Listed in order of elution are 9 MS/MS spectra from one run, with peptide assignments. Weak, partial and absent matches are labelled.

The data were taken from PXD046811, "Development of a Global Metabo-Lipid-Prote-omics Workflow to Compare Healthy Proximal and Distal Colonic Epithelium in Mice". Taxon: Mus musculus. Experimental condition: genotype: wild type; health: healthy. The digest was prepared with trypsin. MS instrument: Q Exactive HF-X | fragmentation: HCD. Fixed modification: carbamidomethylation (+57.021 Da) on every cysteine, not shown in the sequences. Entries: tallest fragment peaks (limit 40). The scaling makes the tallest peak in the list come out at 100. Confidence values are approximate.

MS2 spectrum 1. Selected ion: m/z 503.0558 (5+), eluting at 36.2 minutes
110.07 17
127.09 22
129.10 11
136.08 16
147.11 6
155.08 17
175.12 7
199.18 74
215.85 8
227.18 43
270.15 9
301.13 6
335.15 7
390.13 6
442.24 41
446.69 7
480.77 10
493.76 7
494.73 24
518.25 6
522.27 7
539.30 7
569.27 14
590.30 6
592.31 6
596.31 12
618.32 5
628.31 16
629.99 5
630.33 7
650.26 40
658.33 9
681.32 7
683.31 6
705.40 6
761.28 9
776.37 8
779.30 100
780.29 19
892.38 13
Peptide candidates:
  GPVGPHGPP(+15.99)GKDGTSGHPGPIGPP(+15.99)GPR (speculative)
Fragment ions: imm(H) = 110.07 | a(2)+ = 127.09 | b(2)+ = 155.08 | y(1)+ = 175.12 | y(5)++ = 270.15 | y(4)+ = 442.24 | y(10)++ = 480.77 | y(5)-NH3+ = 522.27 | y(5)+ = 539.30 | b(19)+++ = 569.27 | y(6)+ = 596.31 | b(22)+++ = 658.33 | b(17)++ = 776.37

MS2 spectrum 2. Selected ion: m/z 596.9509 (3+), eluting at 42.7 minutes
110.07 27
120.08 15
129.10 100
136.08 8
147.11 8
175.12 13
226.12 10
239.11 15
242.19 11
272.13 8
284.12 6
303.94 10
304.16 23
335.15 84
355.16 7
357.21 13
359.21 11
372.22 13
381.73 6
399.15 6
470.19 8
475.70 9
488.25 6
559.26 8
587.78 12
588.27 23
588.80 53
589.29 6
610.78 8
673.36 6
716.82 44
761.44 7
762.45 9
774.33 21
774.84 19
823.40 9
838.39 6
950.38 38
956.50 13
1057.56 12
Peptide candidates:
  IKDPDAAKPEDW(+3.99)DER (good)
Fragment ions: y(1)+ = 175.12 | b(2)+ = 242.19 | int PDA = 284.12 | y(2)+ = 304.16 | int PDAA = 355.16 | b(3)+ = 357.21 | int DPDA = 399.15 | y(7)++ = 475.70 | y(14)+++ = 559.26 | y(10)++ = 610.78 | y(12)++ = 716.82 | y(13)++ = 774.33 | y(14)++ = 838.39 | y(7)+ = 950.38

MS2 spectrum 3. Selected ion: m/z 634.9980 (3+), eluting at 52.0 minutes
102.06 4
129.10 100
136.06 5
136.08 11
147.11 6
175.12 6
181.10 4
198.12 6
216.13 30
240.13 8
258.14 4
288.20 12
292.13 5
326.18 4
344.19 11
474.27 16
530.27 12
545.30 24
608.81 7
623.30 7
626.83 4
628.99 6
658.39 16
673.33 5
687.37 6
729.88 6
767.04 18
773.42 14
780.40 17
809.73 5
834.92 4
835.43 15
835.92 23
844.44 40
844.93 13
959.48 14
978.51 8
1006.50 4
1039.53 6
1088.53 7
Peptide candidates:
  SKQTLEKEN(+0.98)ADLAGELR (firm)
Fragment ions: imm(E) = 102.06 | y(1)+ = 175.12 | b(2)-H2O+ = 198.12 | b(2)+ = 216.13 | int EK-H2O = 240.13 | int EK = 258.14 | y(2)+ = 288.20 | b(3)-H2O+ = 326.18 | b(3)+ = 344.19 | y(4)+ = 474.27 | b(9)++ = 530.27 | y(5)+ = 545.30 | y(11)++ = 608.81 | b(11)++ = 623.30 | parent-H2O+++ = 628.99 | y(6)+ = 658.39 | y(12)++ = 673.33 | b(6)+ = 687.37 | y(13)++ = 729.88 | y(7)+ = 773.42 | y(14)++ = 780.40 | y(15)-H2O++ = 835.43 | y(15)-NH3++ = 835.92 | y(8)+ = 844.44 | y(9)+ = 959.48 | y(10)+ = 1088.53

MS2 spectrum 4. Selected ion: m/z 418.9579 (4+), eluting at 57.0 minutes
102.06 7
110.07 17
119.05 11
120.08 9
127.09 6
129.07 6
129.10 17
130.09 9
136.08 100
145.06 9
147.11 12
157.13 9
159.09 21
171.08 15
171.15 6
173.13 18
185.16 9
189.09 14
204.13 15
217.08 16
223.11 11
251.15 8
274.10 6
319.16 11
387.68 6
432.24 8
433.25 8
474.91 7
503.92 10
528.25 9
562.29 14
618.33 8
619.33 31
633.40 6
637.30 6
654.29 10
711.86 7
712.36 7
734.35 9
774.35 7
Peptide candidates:
  YSGELHLVHW(+31.99)NSAK (speculative)
Fragment ions: imm(E) = 102.06 | imm(H) = 110.07 | y(1)-H2O+ = 129.10 | y(1)-NH3+ = 130.09 | imm(Y) = 136.08 | int SG = 145.06 | y(1)+ = 147.11 | imm(W) = 159.09 | a(2)+ = 223.11 | int LH = 251.15 | int SGE = 274.10 | y(6)++ = 387.68 | y(12)+++ = 474.91 | y(13)+++ = 503.92 | y(9)++ = 562.29 | y(5)+ = 637.30 | y(12)++ = 711.86 | y(12)++ isotope = 712.36 | y(6)+ = 774.35

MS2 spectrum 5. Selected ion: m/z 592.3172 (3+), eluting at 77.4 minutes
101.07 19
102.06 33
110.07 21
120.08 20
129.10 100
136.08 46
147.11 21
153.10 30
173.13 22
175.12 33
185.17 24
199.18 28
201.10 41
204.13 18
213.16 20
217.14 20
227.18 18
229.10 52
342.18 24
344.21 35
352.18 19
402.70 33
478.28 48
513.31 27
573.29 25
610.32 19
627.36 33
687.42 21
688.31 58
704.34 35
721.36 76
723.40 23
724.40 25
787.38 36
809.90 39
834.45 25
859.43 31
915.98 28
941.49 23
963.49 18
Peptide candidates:
  ELKEQLAELQN(+0.98)GFVR (good)
Fragment ions: imm(Q) = 101.07 | a(1)+ = 102.06 | imm(F) = 120.08 | y(1)+ = 175.12 | y(4)+ = 478.28 | b(5)-H2O+ = 610.32 | y(6)-NH3+ = 704.34 | y(6)+ = 721.36 | b(6)-H2O+ = 723.40 | y(7)+ = 834.45 | b(8)+ = 941.49 | y(8)+ = 963.49

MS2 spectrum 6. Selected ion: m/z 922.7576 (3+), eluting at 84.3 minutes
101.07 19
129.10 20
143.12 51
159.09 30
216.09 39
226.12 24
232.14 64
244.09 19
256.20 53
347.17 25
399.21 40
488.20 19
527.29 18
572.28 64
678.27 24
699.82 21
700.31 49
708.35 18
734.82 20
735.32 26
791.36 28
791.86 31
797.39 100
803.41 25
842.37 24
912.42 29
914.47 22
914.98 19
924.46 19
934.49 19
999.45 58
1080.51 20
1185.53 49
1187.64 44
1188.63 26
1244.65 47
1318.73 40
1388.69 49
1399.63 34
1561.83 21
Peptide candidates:
  NRQPPDSGPMCDLLWSDPQPQN(+0.98)GR (good)
Fragment ions: imm(Q) = 101.07 | imm(W) = 159.09 | int QP = 226.12 | y(2)+ = 232.14 | int QN(+0.98) = 244.09 | y(3)+ = 347.17 | b(3)+ = 399.21 | y(5)+ = 572.28 | b(12)++ = 678.27 | b(6)+ = 708.35 | b(13)++ = 734.82 | b(13)++ isotope = 735.32 | b(14)++ = 791.36 | b(14)++ isotope = 791.86 | y(7)+ = 797.39 | y(8)+ = 912.42 | y(9)+ = 999.45 | b(10)+ = 1080.51 | y(10)+ = 1185.53

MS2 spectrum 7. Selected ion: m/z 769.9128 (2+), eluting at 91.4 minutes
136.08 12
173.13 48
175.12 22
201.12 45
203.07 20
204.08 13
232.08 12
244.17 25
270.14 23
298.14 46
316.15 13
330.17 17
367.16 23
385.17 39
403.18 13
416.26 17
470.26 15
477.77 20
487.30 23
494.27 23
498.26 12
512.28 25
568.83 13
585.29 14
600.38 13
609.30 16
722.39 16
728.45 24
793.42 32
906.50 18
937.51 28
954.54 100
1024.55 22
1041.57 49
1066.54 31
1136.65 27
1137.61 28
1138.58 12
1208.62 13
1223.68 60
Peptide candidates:
  DSIS(-18.01)LSPEQLAQLR (speculative)
  DSISLS(-18.01)PEQLAQLR (speculative)
The fragments leave the site open.
Fragment ions, taking the likeliest candidate: int SI-CO = 173.13 | y(1)+ = 175.12 | int SI = 201.12 | b(2)+ = 203.07 | int SIS(-18.01) = 270.14 | b(3)-H2O+ = 298.14 | b(3)+ = 316.15 | b(4)-H2O+ = 367.16 | b(4)+ = 385.17 | y(3)+ = 416.26 | a(5)+ = 470.26 | y(8)++ = 477.77 | y(4)+ = 487.30 | b(5)+ = 498.26 | y(9)-H2O++ = 512.28 | y(10)-H2O++ = 568.83 | b(6)+ = 585.29 | y(5)+ = 600.38 | y(6)+ = 728.45 | y(8)-NH3+ = 937.51 | y(8)+ = 954.54 | y(9)-NH3+ = 1024.55 | y(9)+ = 1041.57 | y(10)-H2O+ = 1136.65 | y(11)+ = 1223.68

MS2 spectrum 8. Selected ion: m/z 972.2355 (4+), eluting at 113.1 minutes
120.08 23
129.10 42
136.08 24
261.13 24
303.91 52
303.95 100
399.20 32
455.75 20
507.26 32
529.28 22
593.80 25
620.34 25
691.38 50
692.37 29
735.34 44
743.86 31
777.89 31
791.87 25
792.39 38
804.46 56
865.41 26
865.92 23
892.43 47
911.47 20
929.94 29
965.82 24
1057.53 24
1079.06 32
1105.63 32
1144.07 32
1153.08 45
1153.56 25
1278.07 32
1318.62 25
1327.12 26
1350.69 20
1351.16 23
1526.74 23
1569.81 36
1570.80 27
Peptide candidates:
  YGVKPHDIFEAN(-17.03)DLFENTNHTQVQSTLLALASMAK (speculative)
Fragment ions: imm(F) = 120.08 | y(1)-H2O+ = 129.10 | imm(Y) = 136.08 | b(7)++ = 399.20 | b(8)++ = 455.75 | y(5)+ = 507.26 | b(9)++ = 529.28 | b(10)++ = 593.80 | y(6)+ = 620.34 | y(7)+ = 691.38 | b(13)++ = 735.34 | b(14)++ = 791.87 | y(8)+ = 804.46 | b(15)++ = 865.41 | b(16)++ = 929.94 | b(9)+ = 1057.53 | y(20)++ = 1079.06 | y(11)+ = 1105.63 | y(21)-NH3++ = 1144.07 | b(23)-NH3++ = 1318.62 | b(23)++ = 1327.12 | y(25)++ = 1350.69

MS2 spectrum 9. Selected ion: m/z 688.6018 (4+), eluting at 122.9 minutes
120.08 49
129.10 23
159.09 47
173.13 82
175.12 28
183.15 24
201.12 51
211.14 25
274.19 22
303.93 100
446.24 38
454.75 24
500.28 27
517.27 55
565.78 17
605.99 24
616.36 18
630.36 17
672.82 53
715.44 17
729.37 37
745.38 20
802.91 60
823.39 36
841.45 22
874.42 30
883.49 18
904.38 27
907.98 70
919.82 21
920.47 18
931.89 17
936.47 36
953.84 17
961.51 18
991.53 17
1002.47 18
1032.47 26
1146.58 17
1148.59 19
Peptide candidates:
  DNTIEHLLPLFLAQLKDECPEVR as its M+1 isotope (fair)
  DN(+0.98)TIEHLLPLFLAQLKDECPEVR (speculative)
Fragment ions, taking the likeliest candidate: imm(F) = 120.08 | y(1)+ = 175.12 | int LP-CO = 183.15 | int LP = 211.14 | y(2)+ = 274.19 | y(4)+ = 500.28 | b(9)++ = 517.27 | b(16)+++ = 616.36 | y(11)++ = 672.82 | y(12)++ = 729.37 | y(13)++ = 802.91 | b(7)+ = 823.39 | y(7)+ = 904.38 | y(15)++ = 907.98 | b(8)+ = 936.47 | y(8)+ = 1032.47